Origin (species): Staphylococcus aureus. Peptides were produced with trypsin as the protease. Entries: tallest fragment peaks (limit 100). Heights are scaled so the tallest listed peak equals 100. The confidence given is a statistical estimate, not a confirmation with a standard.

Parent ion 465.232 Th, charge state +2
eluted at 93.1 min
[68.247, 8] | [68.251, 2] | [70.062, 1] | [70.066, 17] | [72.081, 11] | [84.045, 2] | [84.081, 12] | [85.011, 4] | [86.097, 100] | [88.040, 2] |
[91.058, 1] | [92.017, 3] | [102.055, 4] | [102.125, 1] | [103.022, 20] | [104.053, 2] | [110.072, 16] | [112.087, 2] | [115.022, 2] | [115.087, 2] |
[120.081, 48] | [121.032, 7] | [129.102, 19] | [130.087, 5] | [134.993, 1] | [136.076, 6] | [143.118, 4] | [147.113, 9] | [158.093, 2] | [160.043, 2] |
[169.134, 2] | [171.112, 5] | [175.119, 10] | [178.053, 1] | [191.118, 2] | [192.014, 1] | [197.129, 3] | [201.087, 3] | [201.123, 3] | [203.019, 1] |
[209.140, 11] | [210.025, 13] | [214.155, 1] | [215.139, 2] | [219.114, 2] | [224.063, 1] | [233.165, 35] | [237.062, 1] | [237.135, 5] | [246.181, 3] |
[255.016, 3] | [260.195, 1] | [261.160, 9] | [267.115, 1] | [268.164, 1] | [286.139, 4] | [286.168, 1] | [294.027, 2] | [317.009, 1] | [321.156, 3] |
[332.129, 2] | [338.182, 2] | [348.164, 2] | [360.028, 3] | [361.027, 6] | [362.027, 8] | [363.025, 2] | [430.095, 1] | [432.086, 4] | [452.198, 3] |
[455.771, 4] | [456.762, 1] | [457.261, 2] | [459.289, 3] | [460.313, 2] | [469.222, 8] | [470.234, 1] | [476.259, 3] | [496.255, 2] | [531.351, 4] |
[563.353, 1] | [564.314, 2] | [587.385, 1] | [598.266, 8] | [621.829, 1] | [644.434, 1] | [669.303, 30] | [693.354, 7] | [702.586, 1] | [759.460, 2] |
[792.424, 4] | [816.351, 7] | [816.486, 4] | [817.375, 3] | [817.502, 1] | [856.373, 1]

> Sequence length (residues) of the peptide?
Peptide length = 7 residues.

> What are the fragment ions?
175.119 (y1), 338.182 (y2), 469.222 (y3), 598.266 (y4), 669.303 (y5), 261.160 (b2), 158.093 (y1-NH3), 321.156 (y2-NH3), 452.198 (y3-NH3), 233.165 (a2), 191.118 (internal FA-CO), 201.087 (internal AE), 219.114 (internal FA), 332.129 (internal AEM), 84.045 (immonium E-H2O), 86.097 (immonium L/I), 102.055 (immonium E), 104.053 (immonium M), 112.087 (immonium R-NH3), 120.081 (immonium F), 136.076 (immonium Y)

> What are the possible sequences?
LFAEMYR
Confidence: very high
Next best: n/a

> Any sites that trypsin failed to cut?
It has none.

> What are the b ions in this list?
b2.

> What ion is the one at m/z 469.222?
It is y3 at m/z 469.222: the last 3 residues (MYR), charge 1+.

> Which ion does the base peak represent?
At m/z 86.097 the ion is immonium L/I, which denotes the immonium ion of leucine or isoleucine.